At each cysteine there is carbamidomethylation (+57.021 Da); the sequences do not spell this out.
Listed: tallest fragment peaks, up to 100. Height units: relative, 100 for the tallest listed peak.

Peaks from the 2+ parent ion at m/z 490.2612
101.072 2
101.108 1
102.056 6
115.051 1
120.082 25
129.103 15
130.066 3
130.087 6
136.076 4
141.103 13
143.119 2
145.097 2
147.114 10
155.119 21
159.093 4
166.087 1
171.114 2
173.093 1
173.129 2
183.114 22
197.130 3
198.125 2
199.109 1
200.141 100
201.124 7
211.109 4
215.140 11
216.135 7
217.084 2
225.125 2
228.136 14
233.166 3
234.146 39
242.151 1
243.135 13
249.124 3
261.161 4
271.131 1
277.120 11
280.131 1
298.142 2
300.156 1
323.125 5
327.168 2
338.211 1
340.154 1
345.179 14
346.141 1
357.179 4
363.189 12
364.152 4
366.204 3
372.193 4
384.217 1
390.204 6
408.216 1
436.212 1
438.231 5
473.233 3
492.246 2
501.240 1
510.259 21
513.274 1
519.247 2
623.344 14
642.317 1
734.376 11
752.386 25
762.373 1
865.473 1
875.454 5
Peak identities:
- 147.114: y1
- 234.146: y2
- 363.189: y3
- 510.259: y4
- 623.344: y5
- 752.386: y6
- 865.473: y7
- 228.136: b2
- 357.179: b3
- 129.103: y1-H2O
- 130.087: y1-NH3
- 216.135: y2-H2O
- 345.179: y3-H2O
- 492.246: y4-H2O
- 734.376: y6-H2O
- 211.109: b2-NH3
- 340.154: b3-NH3
- 200.141: a2
- 215.140: internal IE-CO
- 217.084: internal ES
- 225.125: internal IE-H2O
- 233.166: internal IF-CO
- 243.135: internal IE
- 249.124: internal FE-CO
- 261.161: internal IF
- 277.120: internal FE
- 346.141: internal FES-H2O
- 364.152: internal FES
- 372.193: internal EIF-H2O
- 390.204: internal EIF
- 519.247: internal EIFE
- 101.108: imm. K
- 102.056: imm. E
- 120.082: imm. F
Peptide call: NIEIFESK
Confidence: 0.99
Next best: none found
Backbone bonds with an ion: 7 of 7; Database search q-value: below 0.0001; Taxon: Candida albicans; Precursor neutral mass: 978.508 Da; Order not fixed by the main ion series: none

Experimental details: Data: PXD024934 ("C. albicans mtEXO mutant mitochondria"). The analysed material came from Candida albicans. Experimental condition: material: isolated mitochondria; extract: FASP trypsin digest. Digestion was done with trypsin. MS/MS on LTQ Orbitrap Elite, fragmentation by HCD.